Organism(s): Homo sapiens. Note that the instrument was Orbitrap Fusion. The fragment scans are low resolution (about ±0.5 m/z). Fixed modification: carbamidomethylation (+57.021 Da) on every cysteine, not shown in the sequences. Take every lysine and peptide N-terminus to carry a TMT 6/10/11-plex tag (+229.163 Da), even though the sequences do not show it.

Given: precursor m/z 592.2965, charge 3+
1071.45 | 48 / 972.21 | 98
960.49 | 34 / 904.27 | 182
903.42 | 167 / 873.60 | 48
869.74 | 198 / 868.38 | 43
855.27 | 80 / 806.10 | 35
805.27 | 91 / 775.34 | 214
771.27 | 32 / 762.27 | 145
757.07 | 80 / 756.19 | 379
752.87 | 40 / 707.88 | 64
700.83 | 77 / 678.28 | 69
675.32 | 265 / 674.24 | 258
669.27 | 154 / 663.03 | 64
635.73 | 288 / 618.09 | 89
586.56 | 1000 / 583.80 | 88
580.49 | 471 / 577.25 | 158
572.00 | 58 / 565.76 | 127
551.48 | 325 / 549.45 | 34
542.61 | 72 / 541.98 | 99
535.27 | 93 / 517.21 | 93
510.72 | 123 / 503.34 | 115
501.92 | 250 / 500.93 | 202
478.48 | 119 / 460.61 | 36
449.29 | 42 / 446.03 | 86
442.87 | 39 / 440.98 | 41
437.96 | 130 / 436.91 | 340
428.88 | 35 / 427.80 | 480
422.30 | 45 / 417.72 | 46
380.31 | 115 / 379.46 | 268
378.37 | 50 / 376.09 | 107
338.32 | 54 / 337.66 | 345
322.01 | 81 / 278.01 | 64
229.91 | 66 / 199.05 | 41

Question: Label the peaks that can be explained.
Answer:
322.01 y2 +FR
577.25 y5 +GVV
674.24 y6 +P
337.66 y6^2
775.34 y7 +T
436.91 y8^2 +P
510.72 y9^2 +F
756.19 b4
903.42 b5 +F
500.93 b6^2 +P
551.48 b7^2 +T
427.80 y8-H2O^2
805.27 b5-H3PO4
586.56 precursor-H2O^3
757.07 b4 iso1
806.10 b5-H3PO4 iso1

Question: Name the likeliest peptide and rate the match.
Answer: S(+79.97)FPDFPTPGVVFR
Probability correct: 99%
Runners-up: n/a